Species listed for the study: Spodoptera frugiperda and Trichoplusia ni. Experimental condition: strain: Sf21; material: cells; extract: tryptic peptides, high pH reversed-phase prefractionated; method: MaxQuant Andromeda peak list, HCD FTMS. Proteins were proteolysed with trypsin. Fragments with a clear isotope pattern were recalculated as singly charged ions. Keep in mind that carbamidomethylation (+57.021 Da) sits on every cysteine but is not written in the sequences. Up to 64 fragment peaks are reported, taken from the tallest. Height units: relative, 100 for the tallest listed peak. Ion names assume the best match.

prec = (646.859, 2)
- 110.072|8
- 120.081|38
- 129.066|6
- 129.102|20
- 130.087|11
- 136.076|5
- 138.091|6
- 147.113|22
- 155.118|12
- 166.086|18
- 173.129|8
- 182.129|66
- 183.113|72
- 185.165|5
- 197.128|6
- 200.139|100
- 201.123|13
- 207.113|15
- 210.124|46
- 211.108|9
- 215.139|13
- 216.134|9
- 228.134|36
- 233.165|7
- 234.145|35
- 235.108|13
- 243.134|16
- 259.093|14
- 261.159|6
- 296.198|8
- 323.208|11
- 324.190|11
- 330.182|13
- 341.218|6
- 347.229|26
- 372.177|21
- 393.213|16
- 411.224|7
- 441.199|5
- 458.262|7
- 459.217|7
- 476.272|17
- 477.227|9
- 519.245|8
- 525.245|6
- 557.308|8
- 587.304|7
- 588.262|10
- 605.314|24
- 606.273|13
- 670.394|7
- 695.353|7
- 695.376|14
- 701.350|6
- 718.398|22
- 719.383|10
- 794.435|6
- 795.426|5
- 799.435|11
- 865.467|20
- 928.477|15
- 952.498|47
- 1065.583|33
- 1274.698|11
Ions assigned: 147.113 y1, 234.145 y2, 347.229 y3, 476.272 y4, 605.314 y5, 718.398 y6, 865.467 y7, 952.498 y8, 1065.583 y9, 228.134 b2, 341.218 b3, 129.102 y1-H2O, 130.087 y1-NH3, 216.134 y2-H2O, 458.262 y4-H2O, 587.304 y5-H2O, 210.124 b2-H2O, 211.108 b2-NH3, 323.208 b3-H2O, 324.190 b3-NH3, 411.224 b4-NH3, 557.308 b5-H2O, 670.394 b6-H2O, 799.435 b7-H2O, 928.477 b8-H2O, 200.139 a2, 173.129 int IS-CO, 183.113 int IS-H2O, 201.123 int IS, 207.113 int SF-CO, 215.139 int IE-CO, 233.165 int FI-CO, 235.108 int SF, 243.134 int IE, 259.093 int EE, 261.159 int FI, 372.177 int IEE, 519.245 int FIEE, 120.081 F immonium
Possible sequences: {"QVISFIEELSK": 0.99}
Mods: none | Formula: C59H97N13O19 | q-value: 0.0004 | Order taken from the database: Q1-V2